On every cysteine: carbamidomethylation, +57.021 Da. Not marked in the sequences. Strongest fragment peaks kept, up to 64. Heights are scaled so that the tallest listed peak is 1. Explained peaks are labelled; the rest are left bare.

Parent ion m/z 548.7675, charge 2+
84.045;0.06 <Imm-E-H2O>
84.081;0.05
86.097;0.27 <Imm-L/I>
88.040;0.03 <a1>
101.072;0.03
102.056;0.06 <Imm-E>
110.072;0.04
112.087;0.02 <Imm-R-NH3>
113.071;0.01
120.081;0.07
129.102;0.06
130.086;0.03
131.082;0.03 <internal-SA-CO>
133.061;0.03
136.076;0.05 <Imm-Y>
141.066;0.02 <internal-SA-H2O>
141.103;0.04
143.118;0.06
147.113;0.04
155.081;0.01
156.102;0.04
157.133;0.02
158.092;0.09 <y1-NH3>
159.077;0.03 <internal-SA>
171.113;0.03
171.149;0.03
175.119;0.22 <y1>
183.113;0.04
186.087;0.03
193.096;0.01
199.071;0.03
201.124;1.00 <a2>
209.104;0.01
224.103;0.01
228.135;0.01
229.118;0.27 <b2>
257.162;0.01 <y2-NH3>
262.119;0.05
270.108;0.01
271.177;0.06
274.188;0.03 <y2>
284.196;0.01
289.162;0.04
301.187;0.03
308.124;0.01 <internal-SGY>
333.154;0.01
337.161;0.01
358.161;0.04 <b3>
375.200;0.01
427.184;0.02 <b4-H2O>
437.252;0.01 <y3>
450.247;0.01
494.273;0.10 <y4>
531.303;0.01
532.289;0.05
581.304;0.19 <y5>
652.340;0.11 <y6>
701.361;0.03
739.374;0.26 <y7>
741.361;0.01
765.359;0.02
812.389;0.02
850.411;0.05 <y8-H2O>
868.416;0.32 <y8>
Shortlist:
- DIESASGYVR (secure)
Theoretical neutral mass: 1095.5197 Da
Mass error: +0.7 ppm
Share of listed intensity explained: 74%
Bonds covered: 8 of 9
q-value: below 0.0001
Source protein: TonB-dependent siderophore receptor (Pden_4373, A1BA93)
Stretches of unproven order: D1-I2

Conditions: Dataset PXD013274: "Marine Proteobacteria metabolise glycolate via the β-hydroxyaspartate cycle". organism=Paracoccus denitrificans PD1222. Experimental condition: strain: PD1222; material: cells; time: mid-exponential phase; extract: SDS lysate, tryptic peptides (SP3). The proteins underwent trypsin digestion. The mass spectrometer was Q Exactive.